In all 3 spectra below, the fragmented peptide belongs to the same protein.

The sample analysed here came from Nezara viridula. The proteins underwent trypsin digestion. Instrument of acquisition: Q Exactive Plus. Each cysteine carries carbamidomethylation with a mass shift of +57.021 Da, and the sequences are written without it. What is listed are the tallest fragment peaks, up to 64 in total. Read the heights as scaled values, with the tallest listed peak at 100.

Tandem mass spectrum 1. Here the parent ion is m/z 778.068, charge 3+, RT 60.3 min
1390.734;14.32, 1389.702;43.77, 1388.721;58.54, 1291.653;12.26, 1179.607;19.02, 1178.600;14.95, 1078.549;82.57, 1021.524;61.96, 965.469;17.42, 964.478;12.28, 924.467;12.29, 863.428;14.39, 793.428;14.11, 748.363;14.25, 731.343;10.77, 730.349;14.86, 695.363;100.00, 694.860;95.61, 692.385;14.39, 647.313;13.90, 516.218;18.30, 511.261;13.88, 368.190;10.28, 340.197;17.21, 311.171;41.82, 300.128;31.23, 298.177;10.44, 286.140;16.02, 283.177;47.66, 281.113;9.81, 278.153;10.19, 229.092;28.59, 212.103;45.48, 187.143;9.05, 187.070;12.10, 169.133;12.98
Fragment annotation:
212.10	PGG internal
229.09	b2
278.15	y2
298.18	TPV internal
300.13	b3
311.17	VPGG internal
368.19	PGGVG internal
511.26	y9(2+)
516.22	b5-H2O
647.31	b6
692.39	y6
694.86	y14(2+)
695.36	y14(2+) iso1
730.35	b7-H2O
731.34	b7-NH3
748.36	b7
793.43	y7
924.47	y8
1021.52	y9
1078.55	y10
1291.65	y13
1388.72	y14
1390.73	b15-H2O
Interpretation: NNASFITPVPGGVGPMTVAMLMK
Conf.: very high

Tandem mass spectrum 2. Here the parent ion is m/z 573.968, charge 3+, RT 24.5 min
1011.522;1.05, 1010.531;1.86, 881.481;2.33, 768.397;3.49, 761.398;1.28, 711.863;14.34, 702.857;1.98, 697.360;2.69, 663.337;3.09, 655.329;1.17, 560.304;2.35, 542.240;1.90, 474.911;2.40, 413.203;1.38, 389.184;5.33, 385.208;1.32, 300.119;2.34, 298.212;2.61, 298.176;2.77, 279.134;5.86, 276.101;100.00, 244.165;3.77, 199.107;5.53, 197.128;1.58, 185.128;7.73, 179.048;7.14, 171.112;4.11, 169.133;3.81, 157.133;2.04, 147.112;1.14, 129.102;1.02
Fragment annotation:
129.10	y1-H2O
147.11	y1
171.11	a2
199.11	b2
244.17	y2
298.18	b3
300.12	PSD internal
413.20	PSDI internal
474.91	y13(3+)
542.24	PSDIE internal
560.30	y5
655.33	PSDIEI internal
663.34	y12(2+)
697.36	y6
702.86	y13-H2O(2+)
711.86	y13(2+)
761.40	y14(2+)
768.40	y7
881.48	y8
1010.53	y9
Interpretation: TPVPSDIEIAHSQTPK
Conf.: very high

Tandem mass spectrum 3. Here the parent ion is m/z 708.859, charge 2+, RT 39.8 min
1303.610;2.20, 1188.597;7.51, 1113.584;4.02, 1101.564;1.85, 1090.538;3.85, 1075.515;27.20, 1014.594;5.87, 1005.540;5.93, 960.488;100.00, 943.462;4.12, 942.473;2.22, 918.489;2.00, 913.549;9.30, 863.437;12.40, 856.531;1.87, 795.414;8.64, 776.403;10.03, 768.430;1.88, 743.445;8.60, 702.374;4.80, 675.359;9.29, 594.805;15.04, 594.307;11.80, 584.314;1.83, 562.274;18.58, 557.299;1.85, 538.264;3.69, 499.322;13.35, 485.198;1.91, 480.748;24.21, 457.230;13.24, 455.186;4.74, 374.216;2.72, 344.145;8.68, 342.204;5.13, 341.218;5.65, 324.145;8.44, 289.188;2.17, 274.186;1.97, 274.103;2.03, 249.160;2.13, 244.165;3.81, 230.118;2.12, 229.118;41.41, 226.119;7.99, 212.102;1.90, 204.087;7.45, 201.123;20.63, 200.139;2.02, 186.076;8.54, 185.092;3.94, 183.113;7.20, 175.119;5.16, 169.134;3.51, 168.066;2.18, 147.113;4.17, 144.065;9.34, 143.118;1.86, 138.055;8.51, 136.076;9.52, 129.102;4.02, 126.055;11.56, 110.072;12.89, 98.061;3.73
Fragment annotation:
175.12	y1
185.09	PS internal
201.12	a2
229.12	b2
342.20	b3
344.15	DID internal
457.23	b4
480.75	y8(2+)
538.26	y9(2+)
562.27	y4
594.81	y10(2+)
675.36	y5
776.40	y6
863.44	y7
942.47	b9
943.46	y8-NH3
960.49	y8
1075.52	y9
1188.60	y10
1303.61	y11
Interpretation: LDIDPSTISWNR
Conf.: very high

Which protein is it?
C-1-tetrahydrofolate synthase, cytoplasmic (NEZAVI_LOCUS4394, A0A9P0EES2).

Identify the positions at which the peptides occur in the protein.
NNASFITPVPGGVGPMTVAMLMK (300-322), TPVPSDIEIAHSQTPK (351-366), LDIDPSTISWNR (558-569).

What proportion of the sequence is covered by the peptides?
Of the 972 residues in the protein, the peptides cover 51, or 5%.